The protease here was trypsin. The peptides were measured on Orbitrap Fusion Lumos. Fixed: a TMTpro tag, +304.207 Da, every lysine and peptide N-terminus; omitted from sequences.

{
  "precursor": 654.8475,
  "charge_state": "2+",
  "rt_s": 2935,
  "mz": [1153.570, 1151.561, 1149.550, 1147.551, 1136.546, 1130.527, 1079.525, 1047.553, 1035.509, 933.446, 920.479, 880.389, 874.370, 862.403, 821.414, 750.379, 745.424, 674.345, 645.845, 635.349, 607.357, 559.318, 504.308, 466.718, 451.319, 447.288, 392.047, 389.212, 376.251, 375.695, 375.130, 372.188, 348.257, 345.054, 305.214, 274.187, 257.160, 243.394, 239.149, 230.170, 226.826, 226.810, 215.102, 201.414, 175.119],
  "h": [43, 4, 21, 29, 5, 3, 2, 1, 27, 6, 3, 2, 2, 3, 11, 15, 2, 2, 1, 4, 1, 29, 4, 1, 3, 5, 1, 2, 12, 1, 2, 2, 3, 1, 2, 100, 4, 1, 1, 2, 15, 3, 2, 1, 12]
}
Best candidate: AAGMDAVDVR (confidence 0.99)
Molecular formula: C48[13C]7H94N14[15N]2O18S
Explained intensity: 63%
Cleavages seen: 9 of 9
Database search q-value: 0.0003
Stretches of unproven order: none
Fragment assignments: y1 175.119 | int VD 215.102 | y2-NH3 257.160 | y2 274.187 | cleaved tag 305.214 | a1 348.257 | y3-NH3 372.188 | int AGMD 375.130 | b1 376.251 | y3 389.212 | b2 447.288 | b3 504.308 | y5 559.318 | a4 607.357 | b4 635.349 | precursor-H2O^2 645.845 | y6 674.345 | b5 750.379 | b6 821.414 | y8 862.403 | b7 920.479 | y9 933.446 | b8 1035.509